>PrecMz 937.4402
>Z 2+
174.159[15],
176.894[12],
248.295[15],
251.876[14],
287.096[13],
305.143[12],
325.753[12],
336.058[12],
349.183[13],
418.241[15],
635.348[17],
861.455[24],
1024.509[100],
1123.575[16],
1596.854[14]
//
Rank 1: AGIDC[Carbamidomethyl]SFVYSQLDATAR, probability 90%
Modifications: carbamidomethylation on C5
Molecular formula: C80H124N22O28S
Calculated mass: 1872.8676 Da
Explained intensity: 51%
Bonds covered: 4 of 16
Protein match: RNA helicase (CELE_Y94H6A.5, Q688Z3)
Species: Caenorhabditis elegans
Annotated peaks: y4 = 418.241, y8 = 861.455, y9 = 1024.509, y10 = 1123.575

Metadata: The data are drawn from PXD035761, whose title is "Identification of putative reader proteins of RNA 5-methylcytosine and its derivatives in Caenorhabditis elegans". The sample derives from Caenorhabditis elegans. Sample conditions: material: whole worm lysate, RNA bait pulldown; time: gravid adult; medium: NGM plates with E. coli HB101. The enzyme used for digestion was trypsin. Data were collected on Q Exactive. Charge deconvolution was applied to those fragments whose charge was readable.